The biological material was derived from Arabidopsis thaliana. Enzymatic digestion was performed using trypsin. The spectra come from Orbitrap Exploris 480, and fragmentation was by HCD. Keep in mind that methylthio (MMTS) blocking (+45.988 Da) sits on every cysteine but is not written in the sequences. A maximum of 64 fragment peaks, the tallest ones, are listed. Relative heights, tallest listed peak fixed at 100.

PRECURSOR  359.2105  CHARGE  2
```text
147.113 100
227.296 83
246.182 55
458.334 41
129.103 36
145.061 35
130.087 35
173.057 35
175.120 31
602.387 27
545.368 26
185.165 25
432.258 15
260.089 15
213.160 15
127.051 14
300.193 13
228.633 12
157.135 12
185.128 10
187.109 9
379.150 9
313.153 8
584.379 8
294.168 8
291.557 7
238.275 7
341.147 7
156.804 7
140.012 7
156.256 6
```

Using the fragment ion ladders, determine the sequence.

Precursor m/z 359.2105, charge 2+, neutral mass 716.406 Da.

y series, C-terminal end first, starting from the mass of water plus a proton (19.018):
y1 147.113: +128.095 = K
y2 246.182: +99.069 = V
y4 458.334: +212.152 = a gap that fits L/I + V (order open)
y5 545.368: +87.034 = S
y6 602.387: +57.019 = G
From the last y ion up to MH+: 115.03 = D

With a proton (1.007) as the starting point, the b ladder from the N-terminus reads:
b2 173.057: +172.050 = a gap that fits D + G (order open)
b3 260.089: +87.032 = S

Result: DGS(212.152 Da)VK, incomplete where a mass is shown.

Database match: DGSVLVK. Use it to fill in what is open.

VL weighs 212.152, for the gap of 212.152.
The whole peptide comes to 716.407 Da, against 716.406 measured.

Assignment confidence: firm
Peak assignments:
147.113 → y1
246.182 → y2
458.334 → y4
129.103 → y1-H2O
145.061 → a2
130.087 → y1-NH3
173.057 → b2
602.387 → y6
545.368 → y5
185.165 → VL-CO internal
260.089 → b3
213.160 → VL internal
300.193 → SVL internal
187.109 → SV internal
584.379 → y6-H2O
341.147 → b4-H2O